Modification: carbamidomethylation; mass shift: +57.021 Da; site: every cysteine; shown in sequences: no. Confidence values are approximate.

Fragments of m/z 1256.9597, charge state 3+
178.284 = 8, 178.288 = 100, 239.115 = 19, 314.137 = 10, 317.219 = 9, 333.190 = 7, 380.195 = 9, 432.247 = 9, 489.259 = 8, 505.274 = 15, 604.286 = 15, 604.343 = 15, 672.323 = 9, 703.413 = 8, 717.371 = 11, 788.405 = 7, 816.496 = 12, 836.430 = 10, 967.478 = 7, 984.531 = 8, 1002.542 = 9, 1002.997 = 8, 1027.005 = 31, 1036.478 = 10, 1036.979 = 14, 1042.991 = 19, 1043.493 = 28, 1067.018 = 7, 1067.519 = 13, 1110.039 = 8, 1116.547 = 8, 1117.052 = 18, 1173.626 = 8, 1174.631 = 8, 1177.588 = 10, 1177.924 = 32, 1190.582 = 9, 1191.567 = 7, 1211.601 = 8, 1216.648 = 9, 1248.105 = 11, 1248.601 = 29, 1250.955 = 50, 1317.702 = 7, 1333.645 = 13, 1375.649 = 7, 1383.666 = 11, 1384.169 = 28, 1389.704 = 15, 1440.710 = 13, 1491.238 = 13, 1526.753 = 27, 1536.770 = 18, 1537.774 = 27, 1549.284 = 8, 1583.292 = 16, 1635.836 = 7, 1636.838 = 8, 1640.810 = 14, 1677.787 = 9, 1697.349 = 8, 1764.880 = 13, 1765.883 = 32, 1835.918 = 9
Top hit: HTHLDIATITGGVAYMN[Deamidated]HAEVFSENQDIVVATTGR
Assignment confidence: likely
What each peak is:
m/z 239.115: b(2)
m/z 333.190: y(3)
m/z 489.259: b(4)
m/z 505.274: y(5)
m/z 604.286: b(5)
m/z 604.343: y(6)
m/z 703.413: y(7)
m/z 717.371: b(6)
m/z 788.405: b(7)
m/z 816.496: y(8)
m/z 967.478: b(18)++
m/z 984.531: b(9)-H2O
m/z 1002.542: b(9)
m/z 1002.997: b(19)++
m/z 1067.519: b(20)++
m/z 1110.039: y(20)++
m/z 1117.052: b(21)++
m/z 1173.626: y(11)
m/z 1174.631: y(11) isotope
m/z 1177.588: y(33)+++
m/z 1177.924: y(33)+++ isotope
m/z 1190.582: b(22)++
m/z 1191.567: y(21)++
m/z 1250.955: p-H2O+++
m/z 1333.645: y(25)++
m/z 1375.649: y(26)-NH3++
m/z 1384.169: y(26)++
m/z 1389.704: y(13)
m/z 1440.710: y(27)++
m/z 1491.238: y(28)++
m/z 1526.753: y(29)++
m/z 1536.770: y(14)
m/z 1537.774: y(14) isotope
m/z 1583.292: y(30)++
m/z 1635.836: y(15)
m/z 1636.838: y(15) isotope
m/z 1640.810: y(31)++
m/z 1697.349: y(32)++
m/z 1764.880: y(16)
m/z 1765.883: y(33)++
m/z 1835.918: y(17)

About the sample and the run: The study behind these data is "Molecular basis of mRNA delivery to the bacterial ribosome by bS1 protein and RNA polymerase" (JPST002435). The sample is from Escherichia coli. Experimental condition: fraction: peptide SEC fraction 6. The sample was digested using trypsin. Fragmentation was carried out by HCD, with Orbitrap Fusion Lumos as the instrument.